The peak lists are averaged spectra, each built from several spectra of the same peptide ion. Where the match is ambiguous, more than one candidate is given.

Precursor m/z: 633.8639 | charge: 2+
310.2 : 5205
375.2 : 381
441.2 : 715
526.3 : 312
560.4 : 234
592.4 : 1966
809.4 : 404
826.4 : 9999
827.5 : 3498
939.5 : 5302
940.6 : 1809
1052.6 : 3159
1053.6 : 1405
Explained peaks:
310.2  b3-H2O
441.2  b4
560.4  a5
592.4  y5
809.4  y7-NH3
826.4  y7
827.5  y7 isotope
939.5  y8
940.6  y8 isotope
1052.6  y9
1053.6  y9 isotope
Best hit: LTLLFSFAQAR
Estimated confidence: 0.90
Backbone bonds with an ion: 4 of 10

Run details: This one is from Escherichia coli. Dissociation method: HCD. Expect fragment mass errors of up to 0.5 m/z.